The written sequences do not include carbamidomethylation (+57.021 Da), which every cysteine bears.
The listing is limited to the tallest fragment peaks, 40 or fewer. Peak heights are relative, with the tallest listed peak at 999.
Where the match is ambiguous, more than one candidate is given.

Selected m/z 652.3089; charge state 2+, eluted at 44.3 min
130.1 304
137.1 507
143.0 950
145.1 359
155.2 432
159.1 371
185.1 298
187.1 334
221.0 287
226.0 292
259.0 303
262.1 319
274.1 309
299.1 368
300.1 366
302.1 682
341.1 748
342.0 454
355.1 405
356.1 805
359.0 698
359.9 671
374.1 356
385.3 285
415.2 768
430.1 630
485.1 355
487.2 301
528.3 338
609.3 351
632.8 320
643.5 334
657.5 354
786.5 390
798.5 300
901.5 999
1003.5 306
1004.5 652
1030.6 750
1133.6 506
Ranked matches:
1) SGEEDEEILFK[Label:13C(6)15N(2)] | very strong
Mods: a heavy SILAC label on K11
Formula: C50[13C]6H86N10[15N]2O23
Monoisotopic mass: 1302.6071 Da
Mass error: -2.9 ppm
Share of listed intensity explained: 34%
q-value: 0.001
Precursor neutral mass: 1302.603 Da
Stretches of unproven order: S1-G2
Marked peaks: 155.2: y1 | 302.1: y2 | 415.2: y3 | 528.3: y4 | 657.5: y5 | 786.5: y6 | 901.5: y7 | 1030.6: y8 | 145.1: b2 | 274.1: b3 | 137.1: y1-H2O | 643.5: precursor-H2O^2

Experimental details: The sample was taken from Homo sapiens. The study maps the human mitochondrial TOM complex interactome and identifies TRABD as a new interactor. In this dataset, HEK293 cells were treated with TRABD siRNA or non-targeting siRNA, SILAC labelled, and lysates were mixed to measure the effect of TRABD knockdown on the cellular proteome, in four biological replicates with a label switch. Sample conditions: strain: HEK293 Flp-In T-REx; material: whole cell lysate; medium: SILAC DMEM high glucose with 10% dialyzed FBS; time: 72 h after siRNA transfection; silac mix: TRABD siRNA versus non-targeting siRNA. Enzyme used for proteolysis: trypsin. The spectra come from Orbitrap Ascend, and fragmentation was by HCD. Fragments were measured at unit resolution, so match them within 0.5 m/z.